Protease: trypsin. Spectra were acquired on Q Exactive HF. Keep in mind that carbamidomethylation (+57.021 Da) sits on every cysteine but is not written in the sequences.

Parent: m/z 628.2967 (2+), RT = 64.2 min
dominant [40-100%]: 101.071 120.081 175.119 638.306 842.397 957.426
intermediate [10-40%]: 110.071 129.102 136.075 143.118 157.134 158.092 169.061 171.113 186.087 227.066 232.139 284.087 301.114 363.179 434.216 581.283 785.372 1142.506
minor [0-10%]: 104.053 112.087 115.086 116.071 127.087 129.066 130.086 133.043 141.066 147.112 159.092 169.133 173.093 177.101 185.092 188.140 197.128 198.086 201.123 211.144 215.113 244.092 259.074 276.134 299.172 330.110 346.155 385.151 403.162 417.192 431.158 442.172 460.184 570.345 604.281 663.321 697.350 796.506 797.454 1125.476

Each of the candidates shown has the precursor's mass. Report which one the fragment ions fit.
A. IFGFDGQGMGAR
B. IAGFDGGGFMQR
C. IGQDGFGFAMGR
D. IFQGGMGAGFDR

Candidate C: IGQDGFGFAMGR. Totals of matched b and y ions: 3 for A, 5 for B, 12 for C and 2 for D.

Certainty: 99%
Assigned peaks:
m/z 101.071: imm Q
m/z 104.053: imm M
m/z 112.087: imm R-NH3
m/z 120.081: imm F
m/z 143.118: a2
m/z 158.092: y1-NH3
m/z 171.113: b2
m/z 175.119: y1
m/z 186.087: int GQ
m/z 215.113: y2-NH3
m/z 232.139: y2
m/z 244.092: int QD
m/z 276.134: int GFA
m/z 299.172: b3
m/z 301.114: int GQD
m/z 346.155: y3-NH3
m/z 363.179: y3
m/z 417.192: y4-NH3
m/z 434.216: y4
m/z 581.283: y5
m/z 638.306: y6
m/z 785.372: y7
m/z 842.397: y8
m/z 957.426: y9
m/z 1125.476: y11-NH3
m/z 1142.506: y11